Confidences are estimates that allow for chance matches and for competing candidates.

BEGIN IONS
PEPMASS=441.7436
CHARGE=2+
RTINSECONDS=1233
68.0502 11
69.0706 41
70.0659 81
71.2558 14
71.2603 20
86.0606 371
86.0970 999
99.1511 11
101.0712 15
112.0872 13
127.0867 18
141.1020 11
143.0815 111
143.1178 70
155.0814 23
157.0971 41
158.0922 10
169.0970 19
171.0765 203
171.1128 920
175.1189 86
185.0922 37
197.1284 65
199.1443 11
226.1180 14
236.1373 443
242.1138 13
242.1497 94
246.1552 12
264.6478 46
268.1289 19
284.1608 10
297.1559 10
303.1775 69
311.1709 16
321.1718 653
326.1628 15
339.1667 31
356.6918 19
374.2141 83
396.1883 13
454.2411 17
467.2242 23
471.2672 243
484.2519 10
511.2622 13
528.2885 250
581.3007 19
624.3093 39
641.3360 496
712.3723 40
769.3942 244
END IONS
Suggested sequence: IGAP(ox)GPAGAR
Reliability: high
Modifications: oxidation on P4
Molecular formula: C37H63N13O12
Theoretical neutral mass: 881.4719 Da
Mass error: +0.8 ppm
Bond coverage: 9 of 9
Residues the ladder does not order: none
Peak assignments: immonium P (70.0659), immonium L/I (86.0970), immonium R-NH3 (112.0872), int GP-CO (127.0867), int PA-CO (141.1020), int P(ox)G-CO (143.0815), a_2 (143.1178), int GP (155.0814), int AP(ox)-CO (157.0971), y_1-NH3 (158.0922), int PA (169.0970), int P(ox)G (171.0765), b_2 (171.1128), y_1 (175.1189), int AP(ox) (185.0922), int GPA (226.1180), y_5²⁺ (236.1373), int GAP(ox) (242.1138), b_3 (242.1497), y_2 (246.1552), y_6²⁺ (264.6478), int P(ox)GP (268.1289), int PAGA (297.1559), y_3 (303.1775), y_7²⁺ (321.1718), int AP(ox)GP (339.1667), y_8²⁺ (356.6918), y_4 (374.2141), int P(ox)GPAG (396.1883), y_5-NH3 (454.2411), int P(ox)GPAGA (467.2242), y_5 (471.2672), y_6-NH3 (511.2622), y_6 (528.2885), y_7-NH3 (624.3093), y_7 (641.3360), y_8 (712.3723), y_9 (769.3942)

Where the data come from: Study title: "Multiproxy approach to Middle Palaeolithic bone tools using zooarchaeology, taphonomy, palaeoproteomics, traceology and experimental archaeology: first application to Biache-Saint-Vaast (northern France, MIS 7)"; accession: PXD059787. The sample was digested using trypsin. For these spectra the fragmentation method was HCD.